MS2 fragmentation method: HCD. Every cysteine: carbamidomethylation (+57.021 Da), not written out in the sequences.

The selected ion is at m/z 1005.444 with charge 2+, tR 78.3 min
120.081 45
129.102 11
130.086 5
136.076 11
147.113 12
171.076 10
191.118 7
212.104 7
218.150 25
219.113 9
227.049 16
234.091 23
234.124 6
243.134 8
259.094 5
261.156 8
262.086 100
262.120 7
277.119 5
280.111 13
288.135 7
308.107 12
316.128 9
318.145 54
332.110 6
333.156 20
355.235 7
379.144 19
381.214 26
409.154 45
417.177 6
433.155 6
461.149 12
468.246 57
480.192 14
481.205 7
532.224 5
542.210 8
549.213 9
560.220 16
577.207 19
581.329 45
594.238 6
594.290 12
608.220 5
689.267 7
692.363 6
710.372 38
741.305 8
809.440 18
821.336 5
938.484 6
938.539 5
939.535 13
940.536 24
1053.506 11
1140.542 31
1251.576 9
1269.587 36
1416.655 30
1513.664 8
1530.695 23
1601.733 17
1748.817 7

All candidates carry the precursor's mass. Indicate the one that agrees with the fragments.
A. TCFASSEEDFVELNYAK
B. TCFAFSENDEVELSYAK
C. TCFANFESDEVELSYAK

The answer is C.

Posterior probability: 99%
Interpreted peaks: b2 (262.086), y4 (468.246), b3 (409.154), imm(F) (120.081), y5 (581.329), y6 (710.372), y11 (1269.587), y10 (1140.542), y12 (1416.655), y3 (381.214), y2 (218.150), a2 (234.091), y13 (1530.695), internal-FAN (333.156), internal-CFA (379.144), b5-17 (577.207), y7 (809.440), y14 (1601.733), b4 (480.192), internal-CF-28 (280.111), y1 (147.113), internal-CF (308.107), internal-ESDE (461.149), imm(Y) (136.076), y9 (1053.506), y1-18 (129.102), internal-FA (219.113), y11-18 (1251.576), b6 (741.305), y13-17 (1513.664), internal-EL (243.134), internal-FA-28 (191.118), internal-NF (262.120), y15 (1748.817), internal-NF-28 (234.124), b5 (594.238), y8 (938.484), internal-ESD (332.110), y6-18 (692.363), y1-17 (130.086), internal-FE (277.119)